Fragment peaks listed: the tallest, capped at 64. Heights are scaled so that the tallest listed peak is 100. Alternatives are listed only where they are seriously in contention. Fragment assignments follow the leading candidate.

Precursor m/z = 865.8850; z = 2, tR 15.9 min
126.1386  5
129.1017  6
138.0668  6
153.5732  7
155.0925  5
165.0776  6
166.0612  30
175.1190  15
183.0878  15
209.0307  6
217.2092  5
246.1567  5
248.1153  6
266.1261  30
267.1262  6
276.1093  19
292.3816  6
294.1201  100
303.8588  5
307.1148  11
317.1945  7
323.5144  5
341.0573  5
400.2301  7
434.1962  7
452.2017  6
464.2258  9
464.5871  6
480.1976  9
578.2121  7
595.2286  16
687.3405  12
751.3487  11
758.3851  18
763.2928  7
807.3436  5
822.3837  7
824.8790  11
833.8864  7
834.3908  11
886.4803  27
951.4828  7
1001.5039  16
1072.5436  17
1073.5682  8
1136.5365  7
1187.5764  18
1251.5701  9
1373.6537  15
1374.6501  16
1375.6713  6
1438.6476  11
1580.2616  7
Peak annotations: a1 = 138.07, b1 = 166.06, y1 = 175.12, y2 = 246.16, a2 = 266.13, b2-H2O = 276.11, b2 = 294.12, y3 = 317.19, y4-CH4SO = 400.23, a3 = 452.20, y4 = 464.23, b3 = 480.20, b4 = 595.23, y7-CH4SO = 687.34, y7 = 751.35, y8-CH4SO = 758.39, b6-H2O = 763.29, y8 = 822.38, precursor-CH4SO^2+ = 833.89, precursor-CH4SO^2+ M+1 = 834.39, y9-CH4SO = 886.48, y10-CH4SO = 1001.50, y11-CH4SO = 1072.54, y11 = 1136.54, y12 = 1251.57, y13-CH4SO = 1373.65, y13-CH4SO M+1 = 1374.65
Sequences that fit:
#1 (fo)-HQWDADKASAEM(ox)AAR 0.90
Elemental formula: C71H107N23O26S | Mass error: +4.4 ppm | Bonds covered: 10 of 14 | Protein: Putative Outer membrane protein, OmpA/MotB family (NITMOv2_0198, A0A0K2G6R5) | Position in protein: 39-53 | Protein's organism: Nitrospira moscoviensis | Measured neutral mass: 1729.755 Da

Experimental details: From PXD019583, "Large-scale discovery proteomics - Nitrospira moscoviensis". Sample: Nitrospira moscoviensis. Sample conditions: strain: M-1; genome: NZ_CP011801.1; material: cells; medium: NOB mineral salts medium with nitrite; setting: membrane bioreactor, steady state; extract: membrane protein fraction (DDM solubilised). The digest was prepared with trypsin. Acquired on Q Exactive.